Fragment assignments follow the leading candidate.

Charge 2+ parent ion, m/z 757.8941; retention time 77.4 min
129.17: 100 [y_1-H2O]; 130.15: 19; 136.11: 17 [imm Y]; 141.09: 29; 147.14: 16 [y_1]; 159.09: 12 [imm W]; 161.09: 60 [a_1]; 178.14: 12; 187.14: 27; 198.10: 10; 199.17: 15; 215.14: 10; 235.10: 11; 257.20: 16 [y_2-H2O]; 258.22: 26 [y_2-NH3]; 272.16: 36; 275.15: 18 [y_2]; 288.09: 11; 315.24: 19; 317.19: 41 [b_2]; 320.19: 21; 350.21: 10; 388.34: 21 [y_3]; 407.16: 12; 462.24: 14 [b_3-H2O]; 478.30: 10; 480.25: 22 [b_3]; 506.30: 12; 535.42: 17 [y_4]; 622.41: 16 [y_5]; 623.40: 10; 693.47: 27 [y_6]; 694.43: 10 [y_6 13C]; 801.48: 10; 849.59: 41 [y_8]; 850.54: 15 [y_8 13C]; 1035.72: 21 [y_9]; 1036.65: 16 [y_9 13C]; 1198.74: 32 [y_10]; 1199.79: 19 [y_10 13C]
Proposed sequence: [Carbamidomethyl]-MKYWGVASFLQK
Probability: 45%
Other contenders: M[Carbamidomethyl]KYWGVASFLQK - 25%; MK[Carbamidomethyl]YWGVASFLQK - 10%
Observed mass: 1513.774 Da

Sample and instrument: Protease for the digest: trypsin. Dissociation method: HCD. MS2 resolution: low (0.5 m/z tolerance).